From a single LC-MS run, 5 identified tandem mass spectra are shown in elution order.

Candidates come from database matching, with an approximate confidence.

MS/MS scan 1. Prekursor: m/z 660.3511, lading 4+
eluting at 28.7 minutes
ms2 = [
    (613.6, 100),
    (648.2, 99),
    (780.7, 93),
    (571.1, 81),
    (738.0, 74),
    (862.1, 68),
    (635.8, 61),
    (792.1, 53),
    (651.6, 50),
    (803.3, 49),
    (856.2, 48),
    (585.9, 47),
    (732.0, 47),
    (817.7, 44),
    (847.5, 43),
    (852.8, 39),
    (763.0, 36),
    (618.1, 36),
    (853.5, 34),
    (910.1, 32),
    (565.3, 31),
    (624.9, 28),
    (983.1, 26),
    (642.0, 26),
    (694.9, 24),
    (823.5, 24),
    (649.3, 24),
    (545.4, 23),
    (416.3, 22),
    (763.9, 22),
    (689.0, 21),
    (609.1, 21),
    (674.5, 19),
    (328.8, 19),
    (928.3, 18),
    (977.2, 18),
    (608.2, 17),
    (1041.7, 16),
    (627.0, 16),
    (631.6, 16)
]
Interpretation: VAEKEELEQGSRPAPTLEEEKIR - 99%
Calculated mass: 2637.3610 Da
Matched intensity: 46%
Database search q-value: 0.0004
Identified fragments: 416.3 y3, 545.4 y4, 571.1 y15+++, 642.0 y11++, 674.5 y5, 694.9 y18+++, 738.0 y19+++, 763.0 b14++, 780.7 y20+++, 792.1 y14++, 803.3 y6, 823.5 y21+++, 856.2 y15++, 862.1 b16++, 928.3 b8, 977.2 y17++, 983.1 b18++, 1041.7 y18++

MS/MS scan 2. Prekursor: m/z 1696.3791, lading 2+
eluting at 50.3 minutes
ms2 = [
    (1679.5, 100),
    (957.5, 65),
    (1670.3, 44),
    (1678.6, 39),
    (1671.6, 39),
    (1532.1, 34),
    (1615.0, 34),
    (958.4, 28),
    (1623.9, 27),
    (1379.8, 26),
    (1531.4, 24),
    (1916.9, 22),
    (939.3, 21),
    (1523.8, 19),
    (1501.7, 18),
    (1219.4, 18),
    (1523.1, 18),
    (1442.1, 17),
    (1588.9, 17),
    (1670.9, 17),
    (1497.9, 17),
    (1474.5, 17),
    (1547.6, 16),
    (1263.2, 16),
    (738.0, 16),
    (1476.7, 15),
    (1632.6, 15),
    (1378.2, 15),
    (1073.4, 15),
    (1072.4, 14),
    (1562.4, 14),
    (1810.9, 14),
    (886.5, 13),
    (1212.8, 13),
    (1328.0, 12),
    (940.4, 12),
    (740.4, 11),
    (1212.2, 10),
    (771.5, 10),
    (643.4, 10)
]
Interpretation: NHEEEVKGLQAQIASSGLTVEVDAPKSQDLAK - 90%
Calculated mass: 3390.7267 Da
Matched intensity: 29%
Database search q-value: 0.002
Identified fragments: 738.0 b6, 886.5 y8, 939.3 y9-H2O, 957.5 y9, 958.4 y9 13C, 1072.4 y10, 1328.0 y26++, 1442.1 y28++, 1476.7 b13, 1531.4 b29++, 1547.6 b14, 1670.9 y16

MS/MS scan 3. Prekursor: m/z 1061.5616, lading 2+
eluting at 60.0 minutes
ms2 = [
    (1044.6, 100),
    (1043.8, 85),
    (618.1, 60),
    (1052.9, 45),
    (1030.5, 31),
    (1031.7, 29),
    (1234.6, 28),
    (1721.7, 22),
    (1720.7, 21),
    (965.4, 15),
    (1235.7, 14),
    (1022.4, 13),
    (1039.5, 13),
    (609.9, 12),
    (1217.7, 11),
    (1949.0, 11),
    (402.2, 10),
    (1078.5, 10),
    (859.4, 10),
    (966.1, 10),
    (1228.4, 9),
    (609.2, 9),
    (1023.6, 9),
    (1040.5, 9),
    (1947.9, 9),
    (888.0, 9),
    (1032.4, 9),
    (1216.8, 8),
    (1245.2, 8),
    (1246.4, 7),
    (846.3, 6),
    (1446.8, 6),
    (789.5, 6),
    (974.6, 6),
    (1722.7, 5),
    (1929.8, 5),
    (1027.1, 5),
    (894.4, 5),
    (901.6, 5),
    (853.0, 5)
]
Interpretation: ATMQNLNDRLASYLEKVR - 90%
Calculated mass: 2121.1001 Da
Matched intensity: 37%
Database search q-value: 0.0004
Identified fragments: 402.2 y3, 609.2 y10-H2O++ or y10-NH3++, 618.1 y10++, 846.3 y14++, 894.4 y7, 965.4 y8, 974.6 b17++, 1078.5 y9, 1217.7 y10-NH3, 1228.4 b11, 1234.6 y10, 1235.7 y10 13C, 1446.8 y12-NH3, 1720.7 b15, 1721.7 b15 13C, 1929.8 b17-H2O, 1947.9 b17, 1949.0 b17 13C

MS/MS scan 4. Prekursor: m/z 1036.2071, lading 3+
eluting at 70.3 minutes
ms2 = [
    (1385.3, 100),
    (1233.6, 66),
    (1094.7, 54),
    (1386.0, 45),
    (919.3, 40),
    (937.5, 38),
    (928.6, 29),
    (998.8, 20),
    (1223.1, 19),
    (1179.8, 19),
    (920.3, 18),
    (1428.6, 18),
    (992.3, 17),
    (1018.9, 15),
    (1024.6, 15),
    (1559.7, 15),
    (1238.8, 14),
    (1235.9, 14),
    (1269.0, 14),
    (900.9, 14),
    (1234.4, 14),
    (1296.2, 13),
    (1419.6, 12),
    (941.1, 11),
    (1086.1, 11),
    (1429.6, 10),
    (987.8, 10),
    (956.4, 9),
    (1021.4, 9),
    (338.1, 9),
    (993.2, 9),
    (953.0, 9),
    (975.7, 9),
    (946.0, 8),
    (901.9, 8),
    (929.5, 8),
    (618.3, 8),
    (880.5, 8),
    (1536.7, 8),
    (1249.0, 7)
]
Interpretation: (ac)-AHSPVQSGLPGMQNLKADPEELFTKLEK - 90%
Calculated mass: 3105.5805 Da
Matched intensity: 66%
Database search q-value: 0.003
Identified fragments: 338.1 b3, 618.3 y5, 919.3 b9, 920.3 b9 13C, 928.6 b18-H2O++, 937.5 b18++, 953.0 y26+++, 987.8 b27+++, 998.8 y27+++, 1094.7 y19++, 1179.8 y21++, 1223.1 y22++, 1233.6 y10, 1234.4 y10 13C, 1235.9 b23-H2O++, 1385.3 y25++, 1419.6 y12, 1428.6 y26++ or b14-H2O, 1559.7 b15

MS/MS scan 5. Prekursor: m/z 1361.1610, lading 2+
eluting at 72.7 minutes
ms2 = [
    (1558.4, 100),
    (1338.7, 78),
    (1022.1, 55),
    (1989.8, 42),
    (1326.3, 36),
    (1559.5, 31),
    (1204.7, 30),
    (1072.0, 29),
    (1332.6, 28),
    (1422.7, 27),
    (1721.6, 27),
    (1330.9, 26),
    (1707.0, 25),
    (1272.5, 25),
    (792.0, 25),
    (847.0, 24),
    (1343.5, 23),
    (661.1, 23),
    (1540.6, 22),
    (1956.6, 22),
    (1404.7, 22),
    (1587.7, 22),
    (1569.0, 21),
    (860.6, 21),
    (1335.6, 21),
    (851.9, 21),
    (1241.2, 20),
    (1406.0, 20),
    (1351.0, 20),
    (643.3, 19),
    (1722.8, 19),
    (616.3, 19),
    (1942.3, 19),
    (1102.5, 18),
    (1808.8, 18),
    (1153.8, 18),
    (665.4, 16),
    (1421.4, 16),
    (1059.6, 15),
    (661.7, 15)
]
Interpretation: AIMTYVSSFYHAFSGAQKAETAANR - 90%
Calculated mass: 2720.3017 Da
Matched intensity: 36%
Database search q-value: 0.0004
Identified fragments: 661.1 y6, 1022.1 y19++, 1059.6 y10, 1272.5 a11, 1332.6 y13-H2O, 1421.4 y14, 1540.6 y15-H2O, 1558.4 y15, 1559.5 y15 13C, 1721.6 y16, 1989.8 b18

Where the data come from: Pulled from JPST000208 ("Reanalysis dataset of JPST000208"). The specimen is from Homo sapiens. Sample conditions: material: cultured cells; health: colorectal cancer; mixed cell lines: SW480 (non-metastatic) and SW620 (metastatic). Enzyme used for proteolysis: trypsin. Data were collected on LTQ Orbitrap Velos. The fragment scans are low resolution (about ±0.5 m/z).